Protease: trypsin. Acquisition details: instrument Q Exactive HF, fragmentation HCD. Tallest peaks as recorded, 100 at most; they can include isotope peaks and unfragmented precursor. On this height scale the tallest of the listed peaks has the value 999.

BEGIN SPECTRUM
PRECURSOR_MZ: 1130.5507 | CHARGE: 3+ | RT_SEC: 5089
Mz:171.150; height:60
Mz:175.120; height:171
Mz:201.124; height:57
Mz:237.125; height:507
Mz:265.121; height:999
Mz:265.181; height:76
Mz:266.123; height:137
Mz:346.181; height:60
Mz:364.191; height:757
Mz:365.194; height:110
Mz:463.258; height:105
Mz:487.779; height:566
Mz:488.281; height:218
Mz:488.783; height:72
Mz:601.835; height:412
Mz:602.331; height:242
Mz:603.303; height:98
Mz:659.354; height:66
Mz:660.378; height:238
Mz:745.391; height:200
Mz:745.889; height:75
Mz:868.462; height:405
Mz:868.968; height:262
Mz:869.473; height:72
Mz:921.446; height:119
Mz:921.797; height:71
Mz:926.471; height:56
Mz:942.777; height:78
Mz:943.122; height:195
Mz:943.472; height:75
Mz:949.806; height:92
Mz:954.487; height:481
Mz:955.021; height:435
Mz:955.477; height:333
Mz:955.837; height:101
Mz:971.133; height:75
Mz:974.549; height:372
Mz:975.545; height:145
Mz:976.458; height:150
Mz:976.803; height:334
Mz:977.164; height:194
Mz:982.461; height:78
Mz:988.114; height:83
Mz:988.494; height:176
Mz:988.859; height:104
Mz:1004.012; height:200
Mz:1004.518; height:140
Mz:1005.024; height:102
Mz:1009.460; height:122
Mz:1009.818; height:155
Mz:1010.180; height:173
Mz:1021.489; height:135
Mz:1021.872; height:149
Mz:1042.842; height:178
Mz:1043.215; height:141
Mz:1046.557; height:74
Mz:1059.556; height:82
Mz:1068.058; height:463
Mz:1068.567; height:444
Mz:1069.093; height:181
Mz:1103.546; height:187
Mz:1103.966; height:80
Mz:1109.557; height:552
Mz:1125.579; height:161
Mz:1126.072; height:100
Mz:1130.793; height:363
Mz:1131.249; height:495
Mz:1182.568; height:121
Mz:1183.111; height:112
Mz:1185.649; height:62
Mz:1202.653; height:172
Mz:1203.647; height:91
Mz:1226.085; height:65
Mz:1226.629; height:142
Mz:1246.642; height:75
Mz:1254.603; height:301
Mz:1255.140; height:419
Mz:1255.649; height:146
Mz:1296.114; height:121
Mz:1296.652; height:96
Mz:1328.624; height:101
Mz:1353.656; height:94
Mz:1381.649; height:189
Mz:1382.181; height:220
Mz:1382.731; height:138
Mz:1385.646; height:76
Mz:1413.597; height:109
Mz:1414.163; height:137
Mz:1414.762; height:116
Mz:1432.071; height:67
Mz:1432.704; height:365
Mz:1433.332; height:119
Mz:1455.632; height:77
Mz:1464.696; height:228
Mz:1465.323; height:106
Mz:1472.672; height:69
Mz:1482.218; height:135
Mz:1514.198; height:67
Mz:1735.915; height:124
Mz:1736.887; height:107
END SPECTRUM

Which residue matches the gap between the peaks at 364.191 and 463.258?
Measured gap 99.067 versus residue mass 99.068: a match to valine (V).

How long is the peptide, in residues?
Residue count: 32.

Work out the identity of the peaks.
| m/z | ion |
|---|---|
| 175.120 | y1 |
| 660.378 | y6 |
| 974.549 | y9 |
| 487.779 | y9 2+ |
| 1202.653 | y11 |
| 601.835 | y11 2+ |
| 659.354 | y12 2+ |
| 745.391 | y14 2+ |
| 1735.915 | y16 |
| 868.462 | y16 2+ |
| 954.487 | y18 2+ |
| 1004.012 | y19 2+ |
| 1068.058 | y20 2+ |
| 1125.579 | y21 2+ |
| 265.121 | b2 |
| 364.191 | b3 |
| 463.258 | b4 |
| 1414.163 | b27 2+ |
| 1185.649 | y11-NH3 |
| 1059.556 | y20-NH3 2+ |
| 346.181 | b3-H2O |
| 1464.696 | b14-H2O |
| 237.125 | a2 |
| 201.124 | int(VT) |
| 266.123 | b2 13C |
| 365.194 | b3 13C |
| 488.281 | y9 2+ 13C |
| 488.783 | y9 2+ 13C2 |
| 602.331 | y11 2+ 13C |
| 745.889 | y14 2+ 13C |
| 868.968 | y16 2+ 13C |
| 869.473 | y16 2+ 13C2 |
| 975.545 | y9 13C |
| 1004.518 | y19 2+ 13C |
| 1005.024 | y19 2+ 13C2 |
| 1068.567 | y20 2+ 13C |
| 1126.072 | y21 2+ 13C |
| 1203.647 | y11 13C |

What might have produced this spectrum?
1. TYVVTGNM(+15.99)GSNDKVGDFVATDLDTGRPSTTVR (99%)

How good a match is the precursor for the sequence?
The theoretical value, m/z 1130.5474, yields a relative error of +2.9 ppm.

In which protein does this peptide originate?
Desmoglein-1 (DSG1, Q02413), residues 391 to 422.

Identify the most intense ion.
m/z 265.121 is assigned as b2, that is, the first 2 residues (TY), charge 1+.

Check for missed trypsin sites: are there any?
Total missed: 1 (after K13).